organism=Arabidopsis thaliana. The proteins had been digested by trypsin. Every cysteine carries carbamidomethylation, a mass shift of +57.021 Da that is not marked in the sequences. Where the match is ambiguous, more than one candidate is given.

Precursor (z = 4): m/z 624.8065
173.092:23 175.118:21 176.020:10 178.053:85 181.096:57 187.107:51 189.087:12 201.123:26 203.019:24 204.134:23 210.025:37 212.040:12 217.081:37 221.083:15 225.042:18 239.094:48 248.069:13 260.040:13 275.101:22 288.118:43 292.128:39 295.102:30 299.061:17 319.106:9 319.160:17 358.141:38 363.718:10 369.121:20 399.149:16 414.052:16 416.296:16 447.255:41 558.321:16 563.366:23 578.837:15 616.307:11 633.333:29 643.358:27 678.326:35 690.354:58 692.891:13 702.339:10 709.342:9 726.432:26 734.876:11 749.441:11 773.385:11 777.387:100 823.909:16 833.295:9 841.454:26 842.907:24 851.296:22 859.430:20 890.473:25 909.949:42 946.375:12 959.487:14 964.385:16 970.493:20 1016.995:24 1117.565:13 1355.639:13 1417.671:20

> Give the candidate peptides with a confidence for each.
YQTADVTATKGNEFEDYFLKR 99%

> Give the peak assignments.
175.118 y1, 275.101 b2-NH3, 288.118 TAD internal, 292.128 b2, 363.718 y5^2, 416.296 y3, 563.366 y4, 678.326 y17^3, 709.342 y11^2, 726.432 y5, 773.385 y12^2, 823.909 y13^2, 841.454 y6, 859.430 y14^2, 909.949 y15^2, 959.487 y16^2, 970.493 y7, 1016.995 y17^2, 1117.565 y8, 1417.671 y11